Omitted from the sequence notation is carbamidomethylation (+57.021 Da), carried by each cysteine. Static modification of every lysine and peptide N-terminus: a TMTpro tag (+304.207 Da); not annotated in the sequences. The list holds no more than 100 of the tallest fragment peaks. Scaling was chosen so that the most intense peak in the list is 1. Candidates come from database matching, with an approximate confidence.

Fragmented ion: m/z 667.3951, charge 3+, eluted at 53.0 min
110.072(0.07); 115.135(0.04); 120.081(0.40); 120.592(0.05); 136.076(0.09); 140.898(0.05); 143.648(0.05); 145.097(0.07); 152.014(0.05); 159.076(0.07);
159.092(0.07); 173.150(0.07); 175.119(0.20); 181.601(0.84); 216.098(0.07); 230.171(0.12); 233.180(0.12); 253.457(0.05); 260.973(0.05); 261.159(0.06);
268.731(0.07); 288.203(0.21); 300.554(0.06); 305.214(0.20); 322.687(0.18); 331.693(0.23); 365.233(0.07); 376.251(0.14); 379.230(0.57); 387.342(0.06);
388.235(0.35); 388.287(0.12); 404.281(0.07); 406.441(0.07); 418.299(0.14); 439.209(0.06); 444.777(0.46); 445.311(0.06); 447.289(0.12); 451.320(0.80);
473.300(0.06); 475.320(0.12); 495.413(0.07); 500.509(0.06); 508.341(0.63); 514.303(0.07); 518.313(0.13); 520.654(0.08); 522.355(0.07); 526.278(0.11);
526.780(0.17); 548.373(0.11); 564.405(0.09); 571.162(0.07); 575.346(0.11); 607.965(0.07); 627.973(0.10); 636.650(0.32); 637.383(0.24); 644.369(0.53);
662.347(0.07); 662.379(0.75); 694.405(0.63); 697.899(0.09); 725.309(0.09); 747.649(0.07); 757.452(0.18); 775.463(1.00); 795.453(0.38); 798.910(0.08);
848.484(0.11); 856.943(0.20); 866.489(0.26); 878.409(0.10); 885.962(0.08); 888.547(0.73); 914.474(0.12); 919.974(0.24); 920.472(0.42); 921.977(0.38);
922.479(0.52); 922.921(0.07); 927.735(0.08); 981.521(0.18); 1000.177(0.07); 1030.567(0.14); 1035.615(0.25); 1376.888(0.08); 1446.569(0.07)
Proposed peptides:
* AAQSIIFVATGEGK (prob. 99%)
Modifications: only the fixed ones; Elemental formula: C78[13C]14H152N18[15N]4O26; Mass error: +1.8 ppm; Matched intensity: 44%; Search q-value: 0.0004; Order taken from the database: none
Interpreted peaks: 120.081 immonium F | 159.076 TG internal | 216.098 QS internal | 261.159 IF internal | 305.214 intact tag | 376.251 b1 | 447.289 b2 | 451.320 y1 | 508.341 y2 | 575.346 b3 | 637.383 y3 | 644.369 b4-H2O | 662.379 b4 | 694.405 y4 | 757.452 b5-H2O | 775.463 b5 | 795.453 y5 | 848.484 y6-H2O | 866.489 y6 | 888.547 b6 | 1035.615 b7

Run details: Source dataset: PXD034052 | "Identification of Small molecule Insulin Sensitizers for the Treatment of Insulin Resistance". The sample was obtained from Mus musculus. Sample details: multiplex: pooled TMTpro-16plex channels of mixed experimental conditions. Enzyme: trypsin. Data were collected with HCD fragmentation on Orbitrap Eclipse.